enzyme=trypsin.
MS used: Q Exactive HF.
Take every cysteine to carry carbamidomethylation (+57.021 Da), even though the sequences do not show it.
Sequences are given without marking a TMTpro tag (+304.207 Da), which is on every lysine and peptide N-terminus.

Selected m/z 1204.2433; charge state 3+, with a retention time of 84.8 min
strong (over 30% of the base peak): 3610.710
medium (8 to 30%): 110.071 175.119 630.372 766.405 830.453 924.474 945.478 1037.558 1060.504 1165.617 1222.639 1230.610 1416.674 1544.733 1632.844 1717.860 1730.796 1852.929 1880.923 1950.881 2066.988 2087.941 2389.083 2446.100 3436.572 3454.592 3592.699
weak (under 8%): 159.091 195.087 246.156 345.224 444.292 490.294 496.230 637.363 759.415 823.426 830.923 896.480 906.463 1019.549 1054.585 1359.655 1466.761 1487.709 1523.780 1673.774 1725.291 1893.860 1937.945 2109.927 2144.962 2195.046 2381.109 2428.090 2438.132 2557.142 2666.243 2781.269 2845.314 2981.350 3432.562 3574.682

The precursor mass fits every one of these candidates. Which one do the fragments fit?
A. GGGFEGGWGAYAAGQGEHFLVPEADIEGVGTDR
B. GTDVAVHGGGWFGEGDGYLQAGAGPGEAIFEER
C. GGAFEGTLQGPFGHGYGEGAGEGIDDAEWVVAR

Best fit: C

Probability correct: 99%
Assigned peaks: immonium H at 110.071, immonium W at 159.091, y(1) at 175.119, internal GH at 195.087, y(2) at 246.156, y(3) at 345.224, y(4) at 444.292, b(3) at 490.294, internal PFGHG at 496.230, y(5) at 630.372, b(4) at 637.363, y(6) at 759.415, b(5) at 766.405, b(6) at 823.426, y(7) at 830.453, b(14)++ at 830.923, a(7) at 896.480, b(7)-H2O at 906.463, b(7) at 924.474, y(8) at 945.478, b(8)-H2O at 1019.549, b(8) at 1037.558, y(9) at 1060.504, b(9) at 1165.617, b(10) at 1222.639, y(11) at 1230.610, y(12) at 1359.655, y(13) at 1416.674, b(12) at 1466.761, y(14) at 1487.709, b(13) at 1523.780, y(15) at 1544.733, y(16) at 1673.774, b(15) at 1717.860, y(17) at 1730.796, a(16) at 1852.929, b(16) at 1880.923, y(18) at 1893.860, b(17) at 1937.945, y(19) at 1950.881, b(18) at 2066.988, y(20) at 2087.941, y(21) at 2144.962, b(20) at 2195.046, b(22) at 2381.109, y(23) at 2389.083, y(24)-H2O at 2428.090, b(23) at 2438.132, y(24) at 2446.100, y(25)-NH3 at 2557.142, b(25) at 2666.243, b(26) at 2781.269, y(28) at 2845.314, b(28) at 2981.350, precursor at 3610.710